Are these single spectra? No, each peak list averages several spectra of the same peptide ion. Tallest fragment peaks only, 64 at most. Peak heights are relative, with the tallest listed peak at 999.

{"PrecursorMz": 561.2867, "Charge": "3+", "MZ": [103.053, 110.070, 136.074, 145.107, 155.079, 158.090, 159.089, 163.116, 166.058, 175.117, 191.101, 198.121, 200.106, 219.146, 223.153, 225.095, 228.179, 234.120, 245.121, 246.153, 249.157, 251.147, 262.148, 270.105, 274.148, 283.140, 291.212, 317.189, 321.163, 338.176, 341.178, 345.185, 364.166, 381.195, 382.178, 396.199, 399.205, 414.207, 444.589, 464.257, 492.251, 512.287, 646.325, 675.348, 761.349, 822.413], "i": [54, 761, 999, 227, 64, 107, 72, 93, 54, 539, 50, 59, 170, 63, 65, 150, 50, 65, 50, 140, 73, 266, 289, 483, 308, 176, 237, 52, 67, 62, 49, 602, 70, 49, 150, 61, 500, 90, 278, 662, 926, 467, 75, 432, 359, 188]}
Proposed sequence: (+144.10)-EAFPGDVFYLHSR, confident
Modified residues: an iTRAQ 4-plex tag on the N-terminus
Explained intensity: 86%
Protein match: ATP synthase subunit alpha, mitochondrial (ATPA, P92549)
Residues: 295-307
Taxon: Arabidopsis thaliana
Order not fixed by the main ion series: P4-G5
Peak annotations: H immonium = 110.070, Y immonium = 136.074, cleaved tag = 145.107, PG internal = 155.079, y1-NH3 = 158.090, y1 = 175.117, y3-H2O²⁺ = 191.101, y3²⁺ = 200.106, LH-CO internal = 223.153, HS internal = 225.095, y2-NH3 = 245.121, a1 = 246.153, LH internal = 251.147, y2 = 262.148, PGD internal = 270.105, b1 = 274.148, a2 = 317.189, y5²⁺ = 338.176, b2 = 345.185, y3-H2O = 381.195, y3-NH3 = 382.178, y3 = 399.205, YLH internal = 414.207, a3 = 464.257, b3 = 492.251, y4 = 512.287, b5 = 646.325, y5 = 675.348, b6 = 761.349, y6 = 822.413

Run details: Material from Arabidopsis thaliana was analysed. Fragmentation = HCD.